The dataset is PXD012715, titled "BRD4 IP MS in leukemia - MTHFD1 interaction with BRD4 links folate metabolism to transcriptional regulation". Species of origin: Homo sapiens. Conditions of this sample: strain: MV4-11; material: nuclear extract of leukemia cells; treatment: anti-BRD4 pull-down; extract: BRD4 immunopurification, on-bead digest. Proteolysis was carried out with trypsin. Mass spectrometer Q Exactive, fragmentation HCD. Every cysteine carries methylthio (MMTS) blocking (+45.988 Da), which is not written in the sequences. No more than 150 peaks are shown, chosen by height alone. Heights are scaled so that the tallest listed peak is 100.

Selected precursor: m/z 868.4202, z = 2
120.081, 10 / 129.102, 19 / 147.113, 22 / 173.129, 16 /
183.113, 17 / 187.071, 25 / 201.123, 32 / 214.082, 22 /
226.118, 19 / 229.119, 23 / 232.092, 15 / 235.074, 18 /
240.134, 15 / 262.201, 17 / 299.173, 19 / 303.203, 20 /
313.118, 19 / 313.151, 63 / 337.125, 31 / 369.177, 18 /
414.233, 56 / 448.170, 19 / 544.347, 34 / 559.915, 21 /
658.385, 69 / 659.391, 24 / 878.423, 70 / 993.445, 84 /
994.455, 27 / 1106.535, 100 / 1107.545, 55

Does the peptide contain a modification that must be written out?
No, nothing to report.

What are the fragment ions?
- y1, 147.113
- y3, 303.203
- y5, 544.347
- y6, 658.385
- y8, 878.423
- y9, 993.445
- y10, 1106.535
- b2, 187.071
- y1-H2O, 129.102
- y4-NH3, 414.233
- b4-H2O, 369.177
- int(LS-CO), 173.129
- int(LS-H2O), 183.113
- int(LS), 201.123
- int(SGS-H2O), 214.082
- int(DL), 229.119
- int(SGS), 232.092
- int(ANL), 299.173
- int(CANL), 448.170
- y6 isotope, 659.391
- y9 isotope, 994.455
- y10 isotope, 1107.545

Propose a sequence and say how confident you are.
ADLSGSVLDCANLQGVK 99%

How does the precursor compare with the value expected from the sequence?
-1.3 ppm, based on a calculated m/z of 868.4213.

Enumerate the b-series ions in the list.
b2.

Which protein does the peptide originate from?
BTB/POZ domain-containing protein KCTD9 (KCTD9, Q7L273), residues 263 to 279.

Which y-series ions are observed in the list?
y1, y3, y5, y6, y8, y9 and y10.